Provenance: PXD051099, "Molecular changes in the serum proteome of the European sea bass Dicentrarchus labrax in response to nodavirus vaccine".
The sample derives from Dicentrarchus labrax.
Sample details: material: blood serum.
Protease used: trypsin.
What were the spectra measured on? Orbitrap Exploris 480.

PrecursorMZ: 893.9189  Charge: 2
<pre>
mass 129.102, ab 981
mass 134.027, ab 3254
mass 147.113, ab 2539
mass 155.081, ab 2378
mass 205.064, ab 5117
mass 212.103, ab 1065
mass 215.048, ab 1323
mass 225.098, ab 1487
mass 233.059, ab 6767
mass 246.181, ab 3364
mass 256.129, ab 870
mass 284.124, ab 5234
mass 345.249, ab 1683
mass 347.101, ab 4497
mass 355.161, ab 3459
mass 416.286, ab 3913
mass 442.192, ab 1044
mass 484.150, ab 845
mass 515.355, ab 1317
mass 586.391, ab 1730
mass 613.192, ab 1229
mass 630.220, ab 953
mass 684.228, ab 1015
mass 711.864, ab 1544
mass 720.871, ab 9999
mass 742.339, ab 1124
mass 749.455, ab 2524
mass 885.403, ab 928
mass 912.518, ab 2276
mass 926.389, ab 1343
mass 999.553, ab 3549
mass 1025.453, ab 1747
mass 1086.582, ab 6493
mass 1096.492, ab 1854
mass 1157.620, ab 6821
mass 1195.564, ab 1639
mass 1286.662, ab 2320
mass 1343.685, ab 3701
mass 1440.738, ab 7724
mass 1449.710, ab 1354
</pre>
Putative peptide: C[Carbamidomethyl]AN[Deamidated]PGEASSYYAVAVVK
ID confidence: 50%
Alternative assignments: none
Fragment assignments: y1 at 147.113, y2 at 246.181, y3 at 345.249, y4 at 416.286, y5 at 515.355, y6 at 586.391, y7 at 749.455, y8 at 912.518, y9 at 999.553, y10 at 1086.582, y11 at 1157.620, y12 at 1286.662, y13 at 1343.685, y14 at 1440.738, y14^2 at 720.871, b3 at 347.101, b6 at 630.220, y1-H2O at 129.102, y14-H2O^2 at 711.864, b5-NH3 at 484.150, b6-NH3 at 613.192, b7-NH3 at 684.228, p-NH3^2 at 885.403, internal PG at 155.081, internal AN[Deamidated]P at 284.124, internal PGEA at 355.161, internal PGEAS at 442.192